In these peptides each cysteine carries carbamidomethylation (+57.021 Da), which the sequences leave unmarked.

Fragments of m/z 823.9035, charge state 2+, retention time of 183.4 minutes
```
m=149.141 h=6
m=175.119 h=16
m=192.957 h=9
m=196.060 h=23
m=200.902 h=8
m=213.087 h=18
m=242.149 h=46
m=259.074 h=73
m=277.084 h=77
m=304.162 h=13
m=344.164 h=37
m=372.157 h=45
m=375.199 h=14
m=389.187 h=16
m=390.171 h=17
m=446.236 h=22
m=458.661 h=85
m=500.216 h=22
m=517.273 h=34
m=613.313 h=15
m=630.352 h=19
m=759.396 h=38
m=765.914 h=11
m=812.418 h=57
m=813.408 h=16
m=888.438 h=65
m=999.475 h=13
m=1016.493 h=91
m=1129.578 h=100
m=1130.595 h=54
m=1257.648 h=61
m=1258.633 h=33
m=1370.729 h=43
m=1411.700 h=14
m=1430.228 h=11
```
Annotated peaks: {"175.119": "y1", "304.162": "y2", "375.199": "y3", "446.236": "y4", "517.273": "y5", "630.352": "y6", "759.396": "y7", "888.438": "y8", "1016.493": "y9", "1129.578": "y10", "1257.648": "y11", "1370.729": "y12", "277.084": "b2", "390.171": "b3", "999.475": "y9-17", "213.087": "b2-64", "259.074": "b2-18", "372.157": "b3-18", "500.216": "b4-18", "613.313": "b5-18", "242.149": "int IQ", "389.187": "int M[Oxidation]IQ"}
Candidate: EM[Oxidation]IQLQEELAAAER, very high, 99%
Modified residues: oxidation on M2
Molecular formula: C68H115N19O26S
Theoretical neutral mass: 1645.7981 Da
Explained intensity: 70%
Backbone bonds with an ion: 12 of 13
Protein: Myosin-9 (MYH9, P35579)
Position in protein: 1681-1694

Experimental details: The biological source of the sample is Homo sapiens. Sample details: strain: U2OS; material: whole cell lysate; method: SILAC (light vs heavy arginine), Q Exactive Top10 DDA. Dissociation method: HCD.